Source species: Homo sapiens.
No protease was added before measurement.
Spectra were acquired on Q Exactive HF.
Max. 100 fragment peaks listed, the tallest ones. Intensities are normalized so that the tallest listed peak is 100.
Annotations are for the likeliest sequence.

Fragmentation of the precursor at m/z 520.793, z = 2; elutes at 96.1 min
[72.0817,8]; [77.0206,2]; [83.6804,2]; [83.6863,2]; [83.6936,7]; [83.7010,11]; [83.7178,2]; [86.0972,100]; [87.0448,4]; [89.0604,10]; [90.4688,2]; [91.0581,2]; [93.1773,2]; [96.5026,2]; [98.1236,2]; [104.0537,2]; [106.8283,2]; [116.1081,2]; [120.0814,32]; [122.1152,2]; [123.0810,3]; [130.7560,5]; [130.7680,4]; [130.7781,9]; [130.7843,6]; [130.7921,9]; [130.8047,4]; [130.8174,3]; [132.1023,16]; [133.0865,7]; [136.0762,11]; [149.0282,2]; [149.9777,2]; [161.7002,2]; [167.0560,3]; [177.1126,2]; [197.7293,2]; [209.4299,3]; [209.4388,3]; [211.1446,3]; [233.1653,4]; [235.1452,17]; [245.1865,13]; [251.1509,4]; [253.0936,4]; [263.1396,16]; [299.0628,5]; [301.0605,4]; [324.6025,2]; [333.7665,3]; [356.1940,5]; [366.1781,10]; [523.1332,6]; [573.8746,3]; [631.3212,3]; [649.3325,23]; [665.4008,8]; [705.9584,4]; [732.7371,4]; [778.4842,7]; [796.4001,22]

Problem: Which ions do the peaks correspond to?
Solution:
132.1023 → y1
245.1865 → y2
251.1509 → b2
366.1781 → b3
649.3325 → b6
796.4001 → b7
631.3212 → b6-H2O
253.0936 → internal HD
72.0817 → V immonium
86.0972 → L/I immonium
120.0814 → F immonium

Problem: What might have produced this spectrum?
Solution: IHDPSVFLL, 98%